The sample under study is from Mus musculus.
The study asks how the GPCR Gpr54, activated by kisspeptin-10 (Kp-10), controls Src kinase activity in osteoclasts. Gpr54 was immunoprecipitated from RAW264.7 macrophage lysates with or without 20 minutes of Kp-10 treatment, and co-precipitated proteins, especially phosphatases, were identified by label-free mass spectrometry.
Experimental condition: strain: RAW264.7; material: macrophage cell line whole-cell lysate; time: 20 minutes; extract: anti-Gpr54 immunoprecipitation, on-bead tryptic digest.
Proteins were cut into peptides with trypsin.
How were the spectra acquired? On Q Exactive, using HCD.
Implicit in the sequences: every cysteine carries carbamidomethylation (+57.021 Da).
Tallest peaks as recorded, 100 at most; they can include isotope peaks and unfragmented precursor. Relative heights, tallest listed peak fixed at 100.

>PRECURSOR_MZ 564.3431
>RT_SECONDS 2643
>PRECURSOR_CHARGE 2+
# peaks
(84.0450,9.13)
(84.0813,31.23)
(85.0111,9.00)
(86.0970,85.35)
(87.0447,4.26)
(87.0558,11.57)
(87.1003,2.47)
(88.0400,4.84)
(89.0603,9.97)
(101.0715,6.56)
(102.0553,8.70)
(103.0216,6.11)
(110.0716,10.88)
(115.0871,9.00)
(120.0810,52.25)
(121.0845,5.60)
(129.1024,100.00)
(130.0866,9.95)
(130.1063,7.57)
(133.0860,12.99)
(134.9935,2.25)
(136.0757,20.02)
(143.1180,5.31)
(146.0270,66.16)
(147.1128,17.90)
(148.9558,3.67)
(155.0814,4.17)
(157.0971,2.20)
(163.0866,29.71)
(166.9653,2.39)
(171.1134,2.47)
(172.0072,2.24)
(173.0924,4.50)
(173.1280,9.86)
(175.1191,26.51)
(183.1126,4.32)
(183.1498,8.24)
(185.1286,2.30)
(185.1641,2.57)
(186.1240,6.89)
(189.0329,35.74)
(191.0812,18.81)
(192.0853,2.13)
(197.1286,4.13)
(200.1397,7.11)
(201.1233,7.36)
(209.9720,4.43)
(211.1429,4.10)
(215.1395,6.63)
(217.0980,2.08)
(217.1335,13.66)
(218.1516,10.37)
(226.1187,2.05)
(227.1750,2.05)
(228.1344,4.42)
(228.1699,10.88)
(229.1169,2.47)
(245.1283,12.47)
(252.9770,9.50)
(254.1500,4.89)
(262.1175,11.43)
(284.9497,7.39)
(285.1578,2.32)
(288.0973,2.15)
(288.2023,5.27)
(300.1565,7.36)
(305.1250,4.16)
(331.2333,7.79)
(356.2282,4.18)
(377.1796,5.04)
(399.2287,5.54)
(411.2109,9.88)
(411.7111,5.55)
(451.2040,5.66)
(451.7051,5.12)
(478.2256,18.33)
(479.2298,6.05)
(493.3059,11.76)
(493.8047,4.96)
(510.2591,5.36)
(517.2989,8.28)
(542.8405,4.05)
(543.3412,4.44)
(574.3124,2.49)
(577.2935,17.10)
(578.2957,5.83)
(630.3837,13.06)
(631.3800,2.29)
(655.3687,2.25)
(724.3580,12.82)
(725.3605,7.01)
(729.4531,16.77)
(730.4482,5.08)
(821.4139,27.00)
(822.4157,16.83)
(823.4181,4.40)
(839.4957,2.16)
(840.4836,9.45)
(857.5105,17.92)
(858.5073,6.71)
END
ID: [Carbamyl]-VKQVLADIAK (confidence 85%)
Chemical formula: C50H90N14O15; Precursor error: +0.6 ppm; Backbone bonds with an ion: 8 of 9; Source protein: La-related protein 7 (Larp7, Q05CL8); Residues: 25-34; Precursor neutral mass: 1126.672 Da
Assigned peaks: y1+ (147.1128); y2+ (218.1516); y3+ (331.2333); y5+ (517.2989); y6+ (630.3837); y7+ (729.4531); y8+ (857.5105); y9++ (493.3059); b3+ (399.2287); y1-H2O+ (129.1024); y1-NH3+ (130.0866); y2-H2O+ (200.1397); y2-NH3+ (201.1233); y7-H2O++ (356.2282); y8-H2O+ (839.4957); y8-NH3+ (840.4836); b2-NH3+ (254.1500); a1+ (115.0871); LAD internal (300.1565); imm. Q-NH3 (84.0450); imm. K-NH3 (84.0813); imm. L/I (86.0970); imm. D (88.0400); imm. Q (101.0715); imm. L/I 13C (87.1003); y1-H2O+ 13C (130.1063); y9++ 13C (493.8047); y8+ 13C (858.5073)